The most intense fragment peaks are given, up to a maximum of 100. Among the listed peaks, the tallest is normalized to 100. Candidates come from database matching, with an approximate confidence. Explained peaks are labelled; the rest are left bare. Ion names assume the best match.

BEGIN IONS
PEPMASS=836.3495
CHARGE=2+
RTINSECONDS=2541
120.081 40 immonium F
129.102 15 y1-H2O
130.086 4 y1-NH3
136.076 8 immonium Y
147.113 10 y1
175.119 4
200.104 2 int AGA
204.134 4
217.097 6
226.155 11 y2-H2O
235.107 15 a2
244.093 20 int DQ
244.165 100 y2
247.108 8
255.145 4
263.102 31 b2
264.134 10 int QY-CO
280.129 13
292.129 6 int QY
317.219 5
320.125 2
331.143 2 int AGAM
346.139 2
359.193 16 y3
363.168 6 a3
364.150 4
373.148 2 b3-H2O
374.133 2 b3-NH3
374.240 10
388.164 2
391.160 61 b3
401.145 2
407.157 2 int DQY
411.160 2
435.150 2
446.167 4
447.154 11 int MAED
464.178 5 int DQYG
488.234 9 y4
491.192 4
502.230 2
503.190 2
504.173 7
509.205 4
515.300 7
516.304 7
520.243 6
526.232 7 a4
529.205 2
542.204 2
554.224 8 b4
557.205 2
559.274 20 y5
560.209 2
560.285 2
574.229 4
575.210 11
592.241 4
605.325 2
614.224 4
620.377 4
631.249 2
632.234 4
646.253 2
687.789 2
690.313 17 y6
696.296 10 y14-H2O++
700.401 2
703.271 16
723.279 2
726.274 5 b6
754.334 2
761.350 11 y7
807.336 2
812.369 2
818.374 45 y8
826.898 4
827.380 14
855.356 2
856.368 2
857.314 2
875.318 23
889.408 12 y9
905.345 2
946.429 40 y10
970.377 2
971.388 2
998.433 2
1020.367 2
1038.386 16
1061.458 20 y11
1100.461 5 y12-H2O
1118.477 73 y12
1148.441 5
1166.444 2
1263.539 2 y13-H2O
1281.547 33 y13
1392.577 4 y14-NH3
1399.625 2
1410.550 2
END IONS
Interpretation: FDQYGDGAGAMAEDPK - 0.99
Modifications: none; Monoisotopic mass: 1670.6883 Da; Precursor mass error: -2.3 ppm; Matched intensity: 72%; Backbone bonds with an ion: 14 of 15; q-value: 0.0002

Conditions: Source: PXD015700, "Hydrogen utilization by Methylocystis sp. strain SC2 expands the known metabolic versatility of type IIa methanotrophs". Sample source (organism): Methylocystis hydrogenophila. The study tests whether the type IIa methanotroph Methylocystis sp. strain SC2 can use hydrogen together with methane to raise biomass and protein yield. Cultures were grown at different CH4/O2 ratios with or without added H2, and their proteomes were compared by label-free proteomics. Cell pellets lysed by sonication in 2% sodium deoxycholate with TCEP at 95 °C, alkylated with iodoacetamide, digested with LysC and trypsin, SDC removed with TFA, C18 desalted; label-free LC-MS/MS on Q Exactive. Sample details: strain: SC2; material: cells. Proteolysis: trypsin. For these measurements the instrument was Q Exactive.